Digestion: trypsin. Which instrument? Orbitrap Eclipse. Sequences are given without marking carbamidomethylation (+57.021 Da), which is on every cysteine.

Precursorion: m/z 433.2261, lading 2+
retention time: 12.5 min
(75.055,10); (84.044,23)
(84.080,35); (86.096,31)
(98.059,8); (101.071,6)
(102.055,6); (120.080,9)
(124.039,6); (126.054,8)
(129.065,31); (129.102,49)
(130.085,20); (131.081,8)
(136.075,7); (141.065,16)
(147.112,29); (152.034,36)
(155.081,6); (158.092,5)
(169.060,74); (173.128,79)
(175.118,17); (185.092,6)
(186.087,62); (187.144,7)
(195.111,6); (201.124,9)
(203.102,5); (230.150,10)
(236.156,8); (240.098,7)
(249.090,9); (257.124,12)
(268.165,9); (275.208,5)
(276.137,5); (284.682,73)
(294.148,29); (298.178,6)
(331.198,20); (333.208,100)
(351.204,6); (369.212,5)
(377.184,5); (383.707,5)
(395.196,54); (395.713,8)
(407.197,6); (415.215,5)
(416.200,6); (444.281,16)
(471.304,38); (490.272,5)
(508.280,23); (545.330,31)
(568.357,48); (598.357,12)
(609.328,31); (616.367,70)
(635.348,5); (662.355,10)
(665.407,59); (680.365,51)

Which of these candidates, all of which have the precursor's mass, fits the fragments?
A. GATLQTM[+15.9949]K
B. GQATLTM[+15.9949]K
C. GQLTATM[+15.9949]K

Option B, GQATLTM[+15.9949]K. Ion matches (b and y): 4 for A, 8 for B and 5 for C.

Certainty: near certain
Peak annotations:
147.112: y1
294.148: y2
395.196: y3
508.280: y4
609.328: y5
680.365: y6
186.087: b2
257.124: b3
129.102: y1-H2O
130.085: y1-NH3
230.150: y2-CH4SO
276.137: y2-H2O
331.198: y3-CH4SO
377.184: y3-H2O
444.281: y4-CH4SO
490.272: y4-H2O
545.330: y5-CH4SO
616.367: y6-CH4SO
662.355: y6-H2O
395.713: y7-H2O^2
169.060: b2-NH3
240.098: b3-NH3
158.092: a2
84.044: immonium Q-NH3
84.080: immonium K-NH3
86.096: immonium L/I
101.071: immonium Q